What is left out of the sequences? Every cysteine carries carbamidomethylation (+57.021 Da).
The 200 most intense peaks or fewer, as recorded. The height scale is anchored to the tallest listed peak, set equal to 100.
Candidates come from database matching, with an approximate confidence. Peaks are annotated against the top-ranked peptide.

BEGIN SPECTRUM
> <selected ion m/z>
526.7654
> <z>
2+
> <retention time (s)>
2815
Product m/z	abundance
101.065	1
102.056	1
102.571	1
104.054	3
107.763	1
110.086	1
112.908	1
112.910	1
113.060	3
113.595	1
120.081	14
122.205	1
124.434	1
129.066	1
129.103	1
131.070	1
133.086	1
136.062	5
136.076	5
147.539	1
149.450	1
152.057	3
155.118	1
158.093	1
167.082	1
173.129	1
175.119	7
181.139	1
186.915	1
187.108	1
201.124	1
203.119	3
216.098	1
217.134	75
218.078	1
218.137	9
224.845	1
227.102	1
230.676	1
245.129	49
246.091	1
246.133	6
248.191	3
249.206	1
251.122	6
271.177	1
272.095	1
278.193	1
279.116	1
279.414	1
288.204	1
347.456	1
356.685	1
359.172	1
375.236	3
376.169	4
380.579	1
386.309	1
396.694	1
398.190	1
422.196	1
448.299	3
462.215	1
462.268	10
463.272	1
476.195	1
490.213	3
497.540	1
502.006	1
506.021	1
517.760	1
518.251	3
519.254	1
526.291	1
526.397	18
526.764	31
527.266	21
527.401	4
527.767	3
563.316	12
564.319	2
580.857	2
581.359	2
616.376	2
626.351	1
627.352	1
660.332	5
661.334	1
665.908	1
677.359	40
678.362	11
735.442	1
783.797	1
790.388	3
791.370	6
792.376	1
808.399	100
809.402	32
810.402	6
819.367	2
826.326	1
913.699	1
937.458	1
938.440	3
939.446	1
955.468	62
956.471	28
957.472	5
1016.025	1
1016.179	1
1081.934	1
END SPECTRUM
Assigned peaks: 104.05 (imm. M) | 120.08 (imm. F) | 158.09 (y1-NH3+) | 173.13 (internal-SL-CO) | 175.12 (y1+) | 201.12 (internal-SL) | 216.10 (internal-NT) | 217.13 (a2+) | 218.14 (a2+ iso1) | 245.13 (b2+) | 246.09 (internal-MN) | 246.13 (b2+ iso1) | 251.12 (internal-FM-CO) | 271.18 (y2-NH3+) | 279.12 (internal-FM) | 288.20 (y2+) | 375.24 (y3+) | 376.17 (b3+) | 462.22 (a4+) | 462.27 (y4+) | 463.27 (y4+ iso1) | 490.21 (b4+) | 517.76 (p-H2O++) | 518.25 (p-NH3++) | 526.76 (p++) | 527.27 (p++ iso1) | 527.77 (p++ iso2) | 563.32 (y5+) | 564.32 (y5+ iso1) | 660.33 (y6-NH3+) | 661.33 (y6-NH3+ iso1) | 677.36 (y6+) | 678.36 (y6+ iso1) | 790.39 (y7-H2O+) | 791.37 (y7-NH3+) | 792.38 (y7-NH3+ iso1) | 808.40 (y7+) | 809.40 (y7+ iso1) | 810.40 (y7+ iso2) | 937.46 (y8-H2O+) | 938.44 (y8-NH3+) | 939.45 (y8-NH3+ iso1) | 955.47 (y8+) | 956.47 (y8+ iso1) | 957.47 (y8+ iso2)
Candidate: PFMNTSSLR
Assignment confidence: very strong, 99%
PTMs: none
Theoretical neutral mass: 1051.5121 Da
Error: +4.0 ppm
Explained intensity: 86%
Cleavages seen: 8 of 8

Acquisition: Taxon: Homo sapiens. The sample: strain: SH-SY5Y; material: cells; genotype: tetracycline-inducible TrkA expression, induced; treatment: NGF, unstimulated control (SILAC mix); method: Q Exactive, triple SILAC labelling; extract: phosphopeptides, SCX fractionation and TiO2 enrichment; silac time points: 0, 10, 45 min; fraction: SCX S01. Fragment ions were generated by HCD.